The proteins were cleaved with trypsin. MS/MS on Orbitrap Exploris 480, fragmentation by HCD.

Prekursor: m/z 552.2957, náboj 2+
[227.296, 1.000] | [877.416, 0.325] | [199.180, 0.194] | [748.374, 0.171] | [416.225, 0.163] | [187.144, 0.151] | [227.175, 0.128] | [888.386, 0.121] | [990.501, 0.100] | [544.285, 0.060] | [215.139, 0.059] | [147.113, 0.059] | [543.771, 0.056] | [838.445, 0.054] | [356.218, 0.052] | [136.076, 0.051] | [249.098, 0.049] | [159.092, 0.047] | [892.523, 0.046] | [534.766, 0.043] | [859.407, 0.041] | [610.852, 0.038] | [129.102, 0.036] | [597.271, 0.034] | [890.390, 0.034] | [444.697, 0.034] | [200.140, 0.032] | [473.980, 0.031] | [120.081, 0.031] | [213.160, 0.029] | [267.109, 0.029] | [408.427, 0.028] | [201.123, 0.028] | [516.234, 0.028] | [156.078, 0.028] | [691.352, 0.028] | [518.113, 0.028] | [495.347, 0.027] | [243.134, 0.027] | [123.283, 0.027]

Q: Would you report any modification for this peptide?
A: The answer is no.

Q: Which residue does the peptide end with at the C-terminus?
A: Arginine (R)

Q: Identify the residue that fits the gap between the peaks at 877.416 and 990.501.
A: Taking the difference yields 113.085, in agreement with leucine or isoleucine (L/I), residue mass 113.084.

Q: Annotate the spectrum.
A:
416.225 y4
544.285 y5 +Q
691.352 y6 +F
748.374 y7 +G
877.416 y8 +E
990.501 y9 +L
227.175 b2 +IL
356.218 b3 +E
859.407 y8-H2O
199.180 a2
120.081 immonium F

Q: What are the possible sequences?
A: ILEGFQPSGR
Estimated confidence: 0.99

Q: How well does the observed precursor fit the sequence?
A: Theoretical m/z = 552.2958, thus error = -0.2 ppm.

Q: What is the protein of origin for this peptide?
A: Phosphatidylinositol-glycan-specific phospholipase D (GPLD1, P80108), residues 440 to 449.

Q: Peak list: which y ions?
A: y4, y5, y6, y7, y8 and y9.